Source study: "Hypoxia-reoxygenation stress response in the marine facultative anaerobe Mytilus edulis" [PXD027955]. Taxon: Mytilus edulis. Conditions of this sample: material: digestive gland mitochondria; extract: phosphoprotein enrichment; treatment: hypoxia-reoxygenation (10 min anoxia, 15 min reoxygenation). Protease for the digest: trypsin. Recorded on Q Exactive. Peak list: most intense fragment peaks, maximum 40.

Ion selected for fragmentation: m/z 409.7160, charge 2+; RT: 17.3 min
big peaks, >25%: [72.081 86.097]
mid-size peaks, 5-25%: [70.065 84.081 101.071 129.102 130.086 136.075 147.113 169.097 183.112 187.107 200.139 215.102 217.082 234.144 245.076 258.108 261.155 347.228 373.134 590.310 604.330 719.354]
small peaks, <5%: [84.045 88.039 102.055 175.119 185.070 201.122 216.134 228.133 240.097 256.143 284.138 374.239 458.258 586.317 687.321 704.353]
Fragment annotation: 147.113 y1 +K, 234.144 y2 +S, 347.228 y3 +I, 604.330 y5 +EQ, 719.354 y6 +D, 215.102 b2 +VD, 129.102 y1-H2O, 130.086 y1-NH3, 216.134 y2-H2O, 458.258 y4-NH3, 586.317 y5-H2O, 187.107 a2, 183.112 IS-H2O internal, 201.122 IS internal, 217.082 DE-CO internal, 240.097 EQ-H2O internal, 245.076 DE internal, 258.108 EQ internal, 373.134 DEQ internal, 72.081 V immonium, 84.045 E-H2O immonium, 84.081 K-NH3 immonium, 86.097 L/I immonium, 88.039 D immonium, 101.071 Q immonium, 102.055 E immonium
Candidates: {"VDEQISK": "99%"}
Theoretical neutral mass: 817.4181 Da
Error: -0.9 ppm
Matched intensity: 84%
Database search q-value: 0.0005
Observed mass: 817.417 Da
Order not fixed by the main ion series: E3-Q4